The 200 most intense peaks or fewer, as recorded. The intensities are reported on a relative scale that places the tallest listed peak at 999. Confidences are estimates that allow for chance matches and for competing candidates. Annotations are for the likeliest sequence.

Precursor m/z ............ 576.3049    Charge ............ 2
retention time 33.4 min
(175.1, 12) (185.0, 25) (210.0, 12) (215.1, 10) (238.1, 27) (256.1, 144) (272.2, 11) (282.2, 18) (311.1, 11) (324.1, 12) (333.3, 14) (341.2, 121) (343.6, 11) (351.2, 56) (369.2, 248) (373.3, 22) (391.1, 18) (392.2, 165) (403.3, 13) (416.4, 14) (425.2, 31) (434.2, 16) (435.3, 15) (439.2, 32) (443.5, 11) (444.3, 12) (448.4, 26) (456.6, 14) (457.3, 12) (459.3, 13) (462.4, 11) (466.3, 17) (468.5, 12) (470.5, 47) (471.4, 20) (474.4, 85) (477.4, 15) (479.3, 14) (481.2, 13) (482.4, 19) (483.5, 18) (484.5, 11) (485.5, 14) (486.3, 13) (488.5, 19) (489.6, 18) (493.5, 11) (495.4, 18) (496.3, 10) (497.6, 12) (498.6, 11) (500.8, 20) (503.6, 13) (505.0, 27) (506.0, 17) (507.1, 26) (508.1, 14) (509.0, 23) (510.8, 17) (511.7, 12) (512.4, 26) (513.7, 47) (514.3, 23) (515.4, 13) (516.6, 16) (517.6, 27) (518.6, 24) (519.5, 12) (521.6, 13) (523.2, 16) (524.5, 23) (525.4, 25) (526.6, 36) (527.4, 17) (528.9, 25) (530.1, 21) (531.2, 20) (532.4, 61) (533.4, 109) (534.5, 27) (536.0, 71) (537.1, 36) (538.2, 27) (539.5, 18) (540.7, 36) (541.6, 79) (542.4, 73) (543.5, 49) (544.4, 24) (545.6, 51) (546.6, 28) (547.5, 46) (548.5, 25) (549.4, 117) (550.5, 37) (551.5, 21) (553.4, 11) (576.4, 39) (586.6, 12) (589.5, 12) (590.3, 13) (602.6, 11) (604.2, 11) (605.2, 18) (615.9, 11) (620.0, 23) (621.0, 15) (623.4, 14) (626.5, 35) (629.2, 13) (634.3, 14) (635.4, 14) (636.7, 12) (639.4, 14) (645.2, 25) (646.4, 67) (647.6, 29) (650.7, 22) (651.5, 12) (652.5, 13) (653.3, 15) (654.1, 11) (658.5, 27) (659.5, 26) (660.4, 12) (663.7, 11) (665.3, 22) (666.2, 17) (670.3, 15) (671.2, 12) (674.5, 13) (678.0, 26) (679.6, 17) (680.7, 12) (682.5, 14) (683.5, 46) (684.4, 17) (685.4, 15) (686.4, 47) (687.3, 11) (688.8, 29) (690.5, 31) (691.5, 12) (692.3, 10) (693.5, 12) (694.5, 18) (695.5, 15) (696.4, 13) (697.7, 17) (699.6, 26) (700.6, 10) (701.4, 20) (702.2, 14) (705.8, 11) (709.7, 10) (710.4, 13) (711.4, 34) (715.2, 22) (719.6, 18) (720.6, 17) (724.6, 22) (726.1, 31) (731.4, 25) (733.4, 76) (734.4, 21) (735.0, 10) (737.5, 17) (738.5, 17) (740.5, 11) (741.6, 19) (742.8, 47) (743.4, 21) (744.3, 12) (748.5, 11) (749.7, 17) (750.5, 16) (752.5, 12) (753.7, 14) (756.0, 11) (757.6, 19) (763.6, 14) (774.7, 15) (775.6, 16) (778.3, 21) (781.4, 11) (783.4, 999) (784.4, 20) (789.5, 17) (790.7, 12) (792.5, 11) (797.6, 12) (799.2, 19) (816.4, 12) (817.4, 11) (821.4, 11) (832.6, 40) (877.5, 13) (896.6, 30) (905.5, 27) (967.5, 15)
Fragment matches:
- 185.0: b2
- 238.1: b3-H2O
- 256.1: b3
- 341.2: a4
- 351.2: b4-H2O
- 369.2: b4
- 392.2: y7²⁺
- 474.4: y4
- 686.4: y6
- 687.3: y6 M+1
- 783.4: y7
- 784.4: y7 M+1
- 896.6: y8
Candidate peptides:
1) SPALPPDPTTR [98%]
Modifications: none; Chemical formula: C50H82N14O17; Calculated monoisotopic mass: 1150.5982 Da; Error: -2.6 ppm; Matched intensity: 33%; Cleavages seen: 5 of 10; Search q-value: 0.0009; Observed mass: 1150.595 Da

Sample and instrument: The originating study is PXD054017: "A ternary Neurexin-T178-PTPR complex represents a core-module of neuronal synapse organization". The study's record names Mus musculus and Rattus norvegicus. Conditions of this sample: material: brain membrane fraction; treatment: affinity purification with anti-NRX1A; method: Orbitrap Elite, CID top10. Enzyme: trypsin. Acquired with CID fragmentation. The fragment scans are low resolution (about ±0.5 m/z).